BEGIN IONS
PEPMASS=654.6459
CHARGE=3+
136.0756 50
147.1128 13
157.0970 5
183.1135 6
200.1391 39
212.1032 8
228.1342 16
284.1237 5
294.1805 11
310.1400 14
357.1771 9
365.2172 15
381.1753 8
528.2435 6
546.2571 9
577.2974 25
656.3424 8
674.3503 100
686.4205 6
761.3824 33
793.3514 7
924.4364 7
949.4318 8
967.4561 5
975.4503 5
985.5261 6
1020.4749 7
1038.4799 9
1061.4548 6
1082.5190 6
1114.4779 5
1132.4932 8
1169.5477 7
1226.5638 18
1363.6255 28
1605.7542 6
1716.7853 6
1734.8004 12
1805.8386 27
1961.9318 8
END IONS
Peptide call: [Carbamidomethyl]-VAELEHGSSAYSPPDAFK 0.85
Elemental formula: C87H128N22O30
Monoisotopic mass: 1960.9167 Da
Mass error: -0.4 ppm
Backbone bonds with an ion: 15 of 17
Species: Homo sapiens
Precursor neutral mass: 1960.916 Da
Order not shown by the fragments: L4-E5, P14-D15
Annotated peaks:
m/z 147.1128: y_1
m/z 294.1805: y_2
m/z 365.2172: y_3
m/z 183.1135: y_3^2
m/z 577.2974: y_5
m/z 674.3503: y_6
m/z 761.3824: y_7
m/z 924.4364: y_8
m/z 1082.5190: y_10
m/z 1169.5477: y_11
m/z 1226.5638: y_12
m/z 1363.6255: y_13
m/z 1605.7542: y_15
m/z 1734.8004: y_16
m/z 1805.8386: y_17
m/z 157.0970: b_1
m/z 228.1342: b_2
m/z 357.1771: b_3
m/z 967.4561: b_9
m/z 1038.4799: b_10
m/z 656.3424: y_6-H2O
m/z 1716.7853: y_16-H2O
m/z 949.4318: b_9-H2O
m/z 1020.4749: b_10-H2O
m/z 200.1391: a_2
m/z 1961.9318: prec
m/z 284.1237: internal-PDA
m/z 310.1400: internal-PPD
m/z 381.1753: internal-PPDA
m/z 528.2435: internal-PPDAF
m/z 136.0756: Y immonium

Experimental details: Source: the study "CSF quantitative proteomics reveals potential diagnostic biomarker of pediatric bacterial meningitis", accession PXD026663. Source organism: Homo sapiens. Sample conditions: material: cerebrospinal fluid. Proteins were subjected to digestion with trypsin. Mass spectrometer: Q Exactive. Multiply charged fragments may be listed at their singly charged m/z, since the data were charge-deconvoluted.